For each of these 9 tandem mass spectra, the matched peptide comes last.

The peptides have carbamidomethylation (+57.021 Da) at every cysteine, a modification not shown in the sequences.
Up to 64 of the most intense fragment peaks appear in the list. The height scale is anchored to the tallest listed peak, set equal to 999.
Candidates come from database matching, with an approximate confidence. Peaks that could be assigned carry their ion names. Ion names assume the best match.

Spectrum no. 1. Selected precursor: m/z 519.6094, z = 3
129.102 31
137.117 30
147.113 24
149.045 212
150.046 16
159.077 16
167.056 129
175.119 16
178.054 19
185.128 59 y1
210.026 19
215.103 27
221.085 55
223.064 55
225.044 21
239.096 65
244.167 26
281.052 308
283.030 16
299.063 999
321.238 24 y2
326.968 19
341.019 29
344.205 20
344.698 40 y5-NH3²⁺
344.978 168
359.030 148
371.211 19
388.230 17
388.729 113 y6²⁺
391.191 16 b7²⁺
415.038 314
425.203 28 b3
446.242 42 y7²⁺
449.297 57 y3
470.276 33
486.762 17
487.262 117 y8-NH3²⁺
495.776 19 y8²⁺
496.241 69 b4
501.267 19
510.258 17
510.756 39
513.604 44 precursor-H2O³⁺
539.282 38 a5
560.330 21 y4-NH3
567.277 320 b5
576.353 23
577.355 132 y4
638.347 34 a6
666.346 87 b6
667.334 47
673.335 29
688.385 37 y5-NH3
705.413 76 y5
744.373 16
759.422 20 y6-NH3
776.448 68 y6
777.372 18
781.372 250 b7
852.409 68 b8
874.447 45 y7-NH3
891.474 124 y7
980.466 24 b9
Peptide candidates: {"R(+10)EEAAVDAQQQK(+8)R(+10)": 0.99}
Modifications: a heavy SILAC label on R1, a heavy SILAC label on K12 and a heavy SILAC label on R13 | Formula: C43[13C]18H105N13[15N]10O23 | Source protein: Plectin (PLEC, Q15149) | Location: 1541-1553 | Residues whose order the peaks leave open: R1-E3

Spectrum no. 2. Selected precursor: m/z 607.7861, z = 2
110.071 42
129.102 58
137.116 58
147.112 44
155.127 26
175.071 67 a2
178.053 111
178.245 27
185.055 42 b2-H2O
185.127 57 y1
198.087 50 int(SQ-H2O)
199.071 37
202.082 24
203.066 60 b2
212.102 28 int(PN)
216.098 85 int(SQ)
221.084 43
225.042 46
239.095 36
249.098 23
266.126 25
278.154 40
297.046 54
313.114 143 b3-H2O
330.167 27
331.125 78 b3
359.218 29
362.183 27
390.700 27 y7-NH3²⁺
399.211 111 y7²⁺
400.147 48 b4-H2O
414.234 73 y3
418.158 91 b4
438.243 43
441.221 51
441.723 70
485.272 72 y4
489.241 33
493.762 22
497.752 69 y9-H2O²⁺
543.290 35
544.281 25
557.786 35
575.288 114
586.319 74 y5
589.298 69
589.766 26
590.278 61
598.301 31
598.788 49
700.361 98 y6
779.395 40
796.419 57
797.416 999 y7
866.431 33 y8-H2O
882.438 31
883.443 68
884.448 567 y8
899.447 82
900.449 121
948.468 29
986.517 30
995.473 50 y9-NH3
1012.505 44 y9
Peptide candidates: {"DSQSPNTATQR(+10)": 0.99}
Modifications: a heavy SILAC label on R11 | Formula: C40[13C]6H77N13[15N]4O21 | Source protein: Transportin-2 (TNPO2, O14787) | Location: 19-29 | Residues whose order the peaks leave open: D1-S2, T9-Q10

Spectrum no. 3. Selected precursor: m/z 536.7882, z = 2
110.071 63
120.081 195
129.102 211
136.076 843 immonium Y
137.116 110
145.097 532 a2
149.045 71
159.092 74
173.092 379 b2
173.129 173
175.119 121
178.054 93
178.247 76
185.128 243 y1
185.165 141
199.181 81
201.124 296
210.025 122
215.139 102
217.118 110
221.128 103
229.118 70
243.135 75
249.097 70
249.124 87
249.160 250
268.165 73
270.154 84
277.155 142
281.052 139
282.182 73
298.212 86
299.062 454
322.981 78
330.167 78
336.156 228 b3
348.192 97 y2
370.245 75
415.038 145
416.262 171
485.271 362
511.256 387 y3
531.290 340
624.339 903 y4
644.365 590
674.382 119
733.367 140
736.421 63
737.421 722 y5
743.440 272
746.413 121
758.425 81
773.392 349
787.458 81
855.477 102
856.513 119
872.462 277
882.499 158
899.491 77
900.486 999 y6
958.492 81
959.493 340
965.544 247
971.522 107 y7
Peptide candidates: {"TAYLLYYR(+10)": 0.99}
Modifications: a heavy SILAC label on R8 | Formula: C46[13C]6H75N7[15N]4O13 | Source protein: Ubiquitin carboxyl-terminal hydrolase 10 (USP10, Q14694) | Location: 786-793 | Residues whose order the peaks leave open: none

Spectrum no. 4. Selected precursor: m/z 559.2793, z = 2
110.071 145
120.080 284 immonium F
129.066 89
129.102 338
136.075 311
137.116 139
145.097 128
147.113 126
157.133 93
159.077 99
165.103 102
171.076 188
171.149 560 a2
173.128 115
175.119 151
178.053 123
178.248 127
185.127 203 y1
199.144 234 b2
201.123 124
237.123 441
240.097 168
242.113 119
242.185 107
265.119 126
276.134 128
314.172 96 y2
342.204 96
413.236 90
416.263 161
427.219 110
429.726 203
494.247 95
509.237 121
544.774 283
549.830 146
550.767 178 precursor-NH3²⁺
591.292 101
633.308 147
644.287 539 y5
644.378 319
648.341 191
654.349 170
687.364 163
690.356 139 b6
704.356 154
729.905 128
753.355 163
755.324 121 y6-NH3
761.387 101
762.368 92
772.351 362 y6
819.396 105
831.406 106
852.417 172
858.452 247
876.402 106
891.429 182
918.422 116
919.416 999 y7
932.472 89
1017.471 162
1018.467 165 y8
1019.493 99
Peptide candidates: {"VVFQSENER(+10)": 0.99}
Modifications: a heavy SILAC label on R9 | Formula: C41[13C]6H74N10[15N]4O17 | Source protein: Unconventional myosin-Vc (MYO5C, Q9NQX4) | Location: 247-255 | Residues whose order the peaks leave open: S5-E6

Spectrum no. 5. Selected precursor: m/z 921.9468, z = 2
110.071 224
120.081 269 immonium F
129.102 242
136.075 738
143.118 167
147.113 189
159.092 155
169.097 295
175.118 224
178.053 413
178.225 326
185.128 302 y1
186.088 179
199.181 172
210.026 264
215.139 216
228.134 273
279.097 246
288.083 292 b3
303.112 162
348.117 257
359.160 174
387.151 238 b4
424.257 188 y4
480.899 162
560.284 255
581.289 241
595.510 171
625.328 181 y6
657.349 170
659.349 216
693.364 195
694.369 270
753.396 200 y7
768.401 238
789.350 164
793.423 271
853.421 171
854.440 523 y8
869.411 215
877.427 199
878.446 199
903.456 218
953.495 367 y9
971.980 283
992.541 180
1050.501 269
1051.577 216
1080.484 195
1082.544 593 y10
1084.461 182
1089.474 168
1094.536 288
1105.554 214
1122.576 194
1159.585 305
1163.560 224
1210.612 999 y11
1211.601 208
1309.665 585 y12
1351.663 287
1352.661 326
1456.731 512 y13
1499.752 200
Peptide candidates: {"DDGVFVQEVTQNSPAAR(+10)": 0.99}
Modifications: a heavy SILAC label on R17 | Formula: C71[13C]6H121N19[15N]4O29 | Source protein: Neuroblast differentiation-associated protein AHNAK (AHNAK, Q09666) | Location: 29-45 | Residues whose order the peaks leave open: D1-G3, N12-S13, P14-A16

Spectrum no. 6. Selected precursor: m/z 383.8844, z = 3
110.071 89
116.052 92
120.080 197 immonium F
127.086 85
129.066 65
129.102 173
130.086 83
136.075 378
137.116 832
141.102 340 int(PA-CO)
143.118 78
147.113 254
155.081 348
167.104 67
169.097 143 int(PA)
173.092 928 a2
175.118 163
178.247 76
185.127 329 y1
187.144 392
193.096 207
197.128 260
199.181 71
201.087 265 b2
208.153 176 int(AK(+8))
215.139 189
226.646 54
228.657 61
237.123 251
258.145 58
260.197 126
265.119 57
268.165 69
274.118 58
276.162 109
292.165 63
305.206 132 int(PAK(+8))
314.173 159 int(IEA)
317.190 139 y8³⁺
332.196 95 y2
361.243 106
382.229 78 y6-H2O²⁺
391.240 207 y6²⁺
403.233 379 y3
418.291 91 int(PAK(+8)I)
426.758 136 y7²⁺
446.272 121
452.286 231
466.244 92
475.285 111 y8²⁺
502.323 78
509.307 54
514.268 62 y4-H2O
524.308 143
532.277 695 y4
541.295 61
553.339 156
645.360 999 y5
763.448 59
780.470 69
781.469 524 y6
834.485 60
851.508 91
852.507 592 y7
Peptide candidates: {"AEPAK(+8)IEAFR(+10)": 0.99}
Modifications: a heavy SILAC label on K5 and a heavy SILAC label on R10 | Formula: C39[13C]12H82N8[15N]6O15 | Source protein: Phosphoglycerate kinase 1 (PGK1, P00558) | Location: 142-151 | Residues whose order the peaks leave open: A1-E2

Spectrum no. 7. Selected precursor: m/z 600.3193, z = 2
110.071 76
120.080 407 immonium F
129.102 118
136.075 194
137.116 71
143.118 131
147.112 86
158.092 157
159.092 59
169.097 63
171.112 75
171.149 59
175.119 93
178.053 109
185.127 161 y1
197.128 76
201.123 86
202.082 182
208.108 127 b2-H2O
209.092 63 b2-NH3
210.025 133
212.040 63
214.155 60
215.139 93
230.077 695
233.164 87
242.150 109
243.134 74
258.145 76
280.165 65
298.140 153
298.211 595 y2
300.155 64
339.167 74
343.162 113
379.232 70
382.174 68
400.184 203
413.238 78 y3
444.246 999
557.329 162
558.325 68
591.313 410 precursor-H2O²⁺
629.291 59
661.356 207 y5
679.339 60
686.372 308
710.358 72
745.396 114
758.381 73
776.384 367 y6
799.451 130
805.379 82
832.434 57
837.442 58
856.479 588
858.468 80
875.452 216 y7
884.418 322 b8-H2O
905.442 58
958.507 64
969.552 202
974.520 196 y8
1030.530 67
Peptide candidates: {"QPVVDTFDIR(+10)": 0.99}
Modifications: a heavy SILAC label on R10 | Formula: C47[13C]6H84N10[15N]4O17 | Source protein: Histone-arginine methyltransferase CARM1 (CARM1, Q86X55) | Location: 337-346 | Residues whose order the peaks leave open: Q1-P2, T6-F7

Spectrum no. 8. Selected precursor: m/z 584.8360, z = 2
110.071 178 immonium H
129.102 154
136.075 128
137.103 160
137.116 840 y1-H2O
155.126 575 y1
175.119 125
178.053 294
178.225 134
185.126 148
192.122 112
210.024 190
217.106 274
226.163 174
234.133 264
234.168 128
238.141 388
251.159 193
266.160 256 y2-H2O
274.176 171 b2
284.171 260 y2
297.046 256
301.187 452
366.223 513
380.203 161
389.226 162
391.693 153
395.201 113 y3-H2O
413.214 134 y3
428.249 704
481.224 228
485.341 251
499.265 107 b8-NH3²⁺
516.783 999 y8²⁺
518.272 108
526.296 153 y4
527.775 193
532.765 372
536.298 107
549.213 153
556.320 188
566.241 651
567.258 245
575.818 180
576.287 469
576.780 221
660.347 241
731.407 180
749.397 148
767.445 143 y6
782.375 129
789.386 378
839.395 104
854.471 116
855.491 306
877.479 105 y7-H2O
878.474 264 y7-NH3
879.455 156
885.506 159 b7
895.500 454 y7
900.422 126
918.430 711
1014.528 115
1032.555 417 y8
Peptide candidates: {"K(+8)HQQLLEEK(+8)": 0.99}
Modifications: a heavy SILAC label on K1 and a heavy SILAC label on K9 | Formula: C38[13C]12H85N11[15N]4O16 | Source protein: Myosin-10 (MYH10, P35580) | Location: 881-889 | Residues whose order the peaks leave open: Q4-L5

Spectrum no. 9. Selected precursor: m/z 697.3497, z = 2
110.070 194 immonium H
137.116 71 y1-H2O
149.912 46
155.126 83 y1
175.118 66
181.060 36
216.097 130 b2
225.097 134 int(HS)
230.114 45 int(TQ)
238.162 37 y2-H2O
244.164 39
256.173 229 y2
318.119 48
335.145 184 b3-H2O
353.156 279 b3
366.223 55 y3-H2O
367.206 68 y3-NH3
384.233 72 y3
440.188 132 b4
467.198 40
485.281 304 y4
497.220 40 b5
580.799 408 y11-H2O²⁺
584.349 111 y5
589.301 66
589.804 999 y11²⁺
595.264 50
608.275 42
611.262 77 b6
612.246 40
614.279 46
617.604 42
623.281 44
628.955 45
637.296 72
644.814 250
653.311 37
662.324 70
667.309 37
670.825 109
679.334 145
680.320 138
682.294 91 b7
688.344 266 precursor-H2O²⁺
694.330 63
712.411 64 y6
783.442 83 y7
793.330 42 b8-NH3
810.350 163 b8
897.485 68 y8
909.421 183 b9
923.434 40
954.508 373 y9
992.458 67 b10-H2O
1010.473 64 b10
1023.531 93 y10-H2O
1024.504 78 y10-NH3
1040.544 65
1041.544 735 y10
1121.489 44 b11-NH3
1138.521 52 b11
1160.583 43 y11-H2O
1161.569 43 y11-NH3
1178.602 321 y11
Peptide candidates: {"SQHSGNAQVTQTK(+8)": 0.99}
Modifications: a heavy SILAC label on K13 | Formula: C49[13C]6H92N18[15N]2O22 | Source protein: ATP-dependent RNA helicase DDX1 (DDX1, Q92499) | Location: 269-281 | Residues whose order the peaks leave open: S1-Q2

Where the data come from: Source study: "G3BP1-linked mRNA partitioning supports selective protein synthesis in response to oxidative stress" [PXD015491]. The sample was prepared from Homo sapiens. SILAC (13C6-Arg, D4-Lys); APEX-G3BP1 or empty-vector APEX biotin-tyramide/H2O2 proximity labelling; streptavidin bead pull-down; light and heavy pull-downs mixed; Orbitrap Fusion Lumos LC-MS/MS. Sample conditions: strain: PC-3; material: cells; extract: streptavidin pull-down of APEX-biotinylated proteins; silac mix: light empty-vector APEX control and heavy APEX-G3BP1. Proteolytic enzyme: trypsin. Fragment spectra were generated by HCD and measured on Orbitrap Fusion Lumos.